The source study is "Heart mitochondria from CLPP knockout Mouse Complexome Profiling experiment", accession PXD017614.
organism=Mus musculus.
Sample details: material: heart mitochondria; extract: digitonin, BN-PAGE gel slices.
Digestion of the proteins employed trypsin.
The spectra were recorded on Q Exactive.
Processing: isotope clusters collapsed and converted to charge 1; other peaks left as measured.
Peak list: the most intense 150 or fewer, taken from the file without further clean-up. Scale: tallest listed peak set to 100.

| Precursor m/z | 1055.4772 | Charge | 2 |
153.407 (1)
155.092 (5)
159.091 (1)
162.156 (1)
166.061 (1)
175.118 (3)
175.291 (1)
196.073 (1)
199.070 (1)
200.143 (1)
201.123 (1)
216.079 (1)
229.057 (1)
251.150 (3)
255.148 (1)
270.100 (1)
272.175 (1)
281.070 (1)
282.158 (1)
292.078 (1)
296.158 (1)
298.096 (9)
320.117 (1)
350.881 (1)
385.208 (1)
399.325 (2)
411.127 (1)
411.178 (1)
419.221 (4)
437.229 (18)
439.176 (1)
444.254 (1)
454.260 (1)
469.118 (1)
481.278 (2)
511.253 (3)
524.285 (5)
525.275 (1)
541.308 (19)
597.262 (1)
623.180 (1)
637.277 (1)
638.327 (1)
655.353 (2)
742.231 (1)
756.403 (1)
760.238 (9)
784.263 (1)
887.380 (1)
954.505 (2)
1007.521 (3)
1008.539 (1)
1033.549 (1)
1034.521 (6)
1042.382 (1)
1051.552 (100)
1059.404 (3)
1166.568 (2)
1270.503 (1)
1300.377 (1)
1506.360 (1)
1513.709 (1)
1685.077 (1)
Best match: WLHC[Carbamidomethyl]MTDDPPTTNPPTAR (0.90)
Share of listed intensity explained: 81%
Bond coverage: 10 of 17
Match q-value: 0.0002
Source protein: NADH dehydrogenase [ubiquinone] 1 alpha subcomplex subunit 12 (Ndufa12, Q7TMF3)
Residues: 89-106
Protein's organism: Mus musculus
Precursor neutral mass: 2108.940 Da
Order not shown by the fragments: W1-H3, M5-D7, P10-T11, P15-A17
Fragment annotation: [(159.091, "Imm-W"), (175.118, "y1+"), (251.150, "int LH"), (270.100, "int HC[Carbamidomethyl]-CO"), (272.175, "a2+"), (282.158, "b2-H2O+"), (292.078, "int C[Carbamidomethyl]M"), (296.158, "int PPT"), (298.096, "int HC[Carbamidomethyl]"), (411.178, "int LHC[Carbamidomethyl]"), (419.221, "b3-H2O+"), (437.229, "b3+"), (444.254, "y4+"), (511.253, "int PPTTN"), (524.285, "y5-NH3+"), (541.308, "y5+"), (597.262, "b4+"), (638.327, "y6-NH3+"), (655.353, "y6+"), (756.403, "y7+"), (954.505, "y9+"), (1033.549, "y10-H2O+"), (1034.521, "y10-NH3+"), (1051.552, "y10+"), (1059.404, "b8+"), (1166.568, "y11+"), (1513.709, "y14+")]